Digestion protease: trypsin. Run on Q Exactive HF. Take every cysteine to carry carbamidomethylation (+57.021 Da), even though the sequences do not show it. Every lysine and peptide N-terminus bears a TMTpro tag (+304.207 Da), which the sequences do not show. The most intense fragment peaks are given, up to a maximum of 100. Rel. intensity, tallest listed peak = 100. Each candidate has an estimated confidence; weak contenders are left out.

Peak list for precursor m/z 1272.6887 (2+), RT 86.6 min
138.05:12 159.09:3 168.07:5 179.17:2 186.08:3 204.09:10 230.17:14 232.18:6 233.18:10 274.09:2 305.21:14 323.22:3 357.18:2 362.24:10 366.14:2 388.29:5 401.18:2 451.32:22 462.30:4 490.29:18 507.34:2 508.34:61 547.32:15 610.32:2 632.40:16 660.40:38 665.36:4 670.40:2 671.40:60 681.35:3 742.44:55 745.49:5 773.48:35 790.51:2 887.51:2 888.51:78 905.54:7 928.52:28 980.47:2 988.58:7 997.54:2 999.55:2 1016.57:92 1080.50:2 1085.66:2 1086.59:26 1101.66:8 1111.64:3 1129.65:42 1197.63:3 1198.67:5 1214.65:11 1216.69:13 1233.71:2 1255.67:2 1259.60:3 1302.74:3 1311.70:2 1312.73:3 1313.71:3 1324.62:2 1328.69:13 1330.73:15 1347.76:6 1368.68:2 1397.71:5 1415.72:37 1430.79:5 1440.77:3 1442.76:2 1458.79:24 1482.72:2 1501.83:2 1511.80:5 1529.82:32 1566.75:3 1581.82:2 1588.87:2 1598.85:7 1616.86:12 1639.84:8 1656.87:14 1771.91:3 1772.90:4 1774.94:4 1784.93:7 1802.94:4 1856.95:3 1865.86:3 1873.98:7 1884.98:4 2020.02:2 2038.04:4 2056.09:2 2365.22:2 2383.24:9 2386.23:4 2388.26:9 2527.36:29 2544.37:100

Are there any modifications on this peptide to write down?
No reportable modification.

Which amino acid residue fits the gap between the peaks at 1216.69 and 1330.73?
The spacing comes out at 114.04. That corresponds to asparagine (N), residue mass 114.04.

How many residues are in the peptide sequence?
Residue count: 18.

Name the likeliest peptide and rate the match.
GQGLLDQISNQASWAYGK 0.99

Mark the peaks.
{"imm W": 159.09, "tag ion": 305.21, "int. LDQ": 357.18, "b1": 362.24, "int. SNQA": 401.18, "y1": 451.32, "a2": 462.30, "b2": 490.29, "y2": 508.34, "b3": 547.32, "a4": 632.40, "b4": 660.40, "y3": 671.40, "y4": 742.44, "a5": 745.49, "b5": 773.48, "b6": 888.51, "y5": 928.52, "a7": 988.58, "y6-H2O": 997.54, "b7": 1016.57, "y7": 1086.59, "a8": 1101.66, "b8-H2O": 1111.64, "b8": 1129.65, "y8-NH3": 1197.63, "b9-H2O": 1198.67, "y8": 1214.65, "b9": 1216.69, "a10": 1302.74, "b10-H2O": 1312.73, "b10-NH3": 1313.71, "y9": 1328.69, "b10": 1330.73, "y10-H2O": 1397.71, "y10": 1415.72, "a11": 1430.79, "b11-H2O": 1440.77, "b11": 1458.79, "a12": 1501.83, "b12": 1529.82, "a13": 1588.87, "b13-H2O": 1598.85, "b13": 1616.86, "y12-NH3": 1639.84, "y12": 1656.87, "y13": 1771.91, "y13+i": 1772.90, "a14": 1774.94, "b14-H2O": 1784.93, "b14": 1802.94, "b15-NH3": 1856.95, "b15": 1873.98, "y14": 1884.98, "b16-NH3": 2020.02, "y16-NH3": 2038.04, "prec": 2544.37}

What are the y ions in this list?
y1, y2, y3, y4, y5, y7, y8, y9, y10, y12, y13 and y14.

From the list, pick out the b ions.
b1, b2, b3, b4, b5, b6, b7, b8, b9, b10, b11, b12, b13, b14 and b15.